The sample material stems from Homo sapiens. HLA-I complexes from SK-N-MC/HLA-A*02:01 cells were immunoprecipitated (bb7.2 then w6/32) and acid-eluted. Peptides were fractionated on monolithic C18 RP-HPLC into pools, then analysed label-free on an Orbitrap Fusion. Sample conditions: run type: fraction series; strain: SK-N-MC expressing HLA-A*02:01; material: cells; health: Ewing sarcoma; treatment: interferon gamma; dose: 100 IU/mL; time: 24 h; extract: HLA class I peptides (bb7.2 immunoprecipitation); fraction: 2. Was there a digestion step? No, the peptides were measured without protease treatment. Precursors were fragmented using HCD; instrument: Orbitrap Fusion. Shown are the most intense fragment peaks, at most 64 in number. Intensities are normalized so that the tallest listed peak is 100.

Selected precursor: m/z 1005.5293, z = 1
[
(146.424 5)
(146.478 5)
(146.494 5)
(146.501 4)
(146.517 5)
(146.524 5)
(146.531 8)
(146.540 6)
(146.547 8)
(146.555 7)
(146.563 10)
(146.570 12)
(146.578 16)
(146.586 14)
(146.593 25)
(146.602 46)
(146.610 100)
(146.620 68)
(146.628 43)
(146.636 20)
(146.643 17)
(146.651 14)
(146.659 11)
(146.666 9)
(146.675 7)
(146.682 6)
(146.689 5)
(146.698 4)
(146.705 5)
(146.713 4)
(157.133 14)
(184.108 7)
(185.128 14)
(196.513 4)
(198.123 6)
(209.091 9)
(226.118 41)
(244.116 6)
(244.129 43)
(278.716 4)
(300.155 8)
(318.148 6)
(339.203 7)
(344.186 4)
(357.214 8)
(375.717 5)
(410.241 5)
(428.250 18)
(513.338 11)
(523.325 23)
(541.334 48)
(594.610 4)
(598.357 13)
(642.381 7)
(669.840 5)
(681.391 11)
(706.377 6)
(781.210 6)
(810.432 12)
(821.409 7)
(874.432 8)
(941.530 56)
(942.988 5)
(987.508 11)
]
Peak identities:
* 706.377 = y6
* 821.409 = y7
* 185.128 = b2
* 300.155 = b3
* 428.250 = b4
* 541.334 = b5
* 598.357 = b6
* 874.432 = b8
* 642.381 = y6-64
* 410.241 = b4-18
* 523.325 = b5-18
* 681.391 = b7-64
* 810.432 = b8-64
* 157.133 = a2
* 513.338 = a5
* 941.530 = prec-64
* 987.508 = prec-18
Putative peptide: ALDKIGM[Oxidation]EI, 99%
Mods: oxidation on M7
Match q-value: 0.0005
From protein: Cleavage stimulation factor subunit 3 (CSTF3, Q12996)
Protein's organism: Homo sapiens
Precursor neutral mass: 1004.522 Da
Order taken from the database: A1-L2, M7-E8